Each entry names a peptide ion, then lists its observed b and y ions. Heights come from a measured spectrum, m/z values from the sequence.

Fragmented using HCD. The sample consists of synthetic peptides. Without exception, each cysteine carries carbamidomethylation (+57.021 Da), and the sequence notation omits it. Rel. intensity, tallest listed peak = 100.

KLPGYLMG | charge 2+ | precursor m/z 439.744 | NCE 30
  (207.080 100.0) "y2"
  (242.186 25.0) "b2"
  (320.164 6.0) "y3"
  (336.708 6.0) "b6^2"
  (339.239 2.0) "b3"
  (396.261 5.0) "b4"
  (402.228 5.0) "b7^2"
  (559.324 53.0) "b5"
  (637.301 22.0) "y6"
  (672.408 80.0) "b6"
  (803.448 3.0) "b7"

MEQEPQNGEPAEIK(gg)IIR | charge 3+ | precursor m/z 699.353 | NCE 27
  (175.119 9.0) "y1"
  (261.090 16.0) "b2"
  (288.203 6.0) "y2"
  (378.758 1.0) "y5^2"
  (389.149 19.0) "b3"
  (401.287 8.0) "y3"
  (443.279 2.0) "y6^2"
  (518.192 24.0) "b4"
  (527.324 76.0) "y8^2"
  (620.356 2.0) "y10^2"
  (643.425 16.0) "y4"
  (741.407 1.0) "y12^2"
  (743.303 5.0) "b6"
  (756.509 16.0) "y5"
  (789.934 83.0) "y13^2"
  (854.455 6.0) "y14^2"
  (857.346 3.0) "b7"
  (885.552 18.0) "y6"
  (914.367 8.0) "b8"
  (918.484 4.0) "y15^2"
  (956.589 12.0) "y7"
  (983.005 2.0) "y16^2"
  (1043.410 11.0) "b9"
  (1053.641 100.0) "y8"
  (1182.684 3.0) "y9"
  (1239.706 6.0) "y10"
  (1353.749 7.0) "y11"

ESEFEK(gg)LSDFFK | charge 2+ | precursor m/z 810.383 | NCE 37
  (147.113 48.0) "y1"
  (217.082 25.0) "b2"
  (294.181 66.0) "y2"
  (346.124 23.0) "b3"
  (441.250 48.0) "y3"
  (493.193 5.0) "b4"
  (499.769 4.0) "y7^2"
  (556.277 32.0) "y4"
  (564.290 4.0) "y8^2"
  (622.235 3.0) "b5"
  (637.824 4.0) "y9^2"
  (643.309 100.0) "y5"
  (702.346 1.0) "y10^2"
  (756.393 91.0) "y6"
  (864.373 2.0) "b6"
  (977.457 1.0) "b7"
  (998.531 46.0) "y7"
  (1127.573 32.0) "y8"
  (1274.642 20.0) "y9"
  (1403.684 3.0) "y10"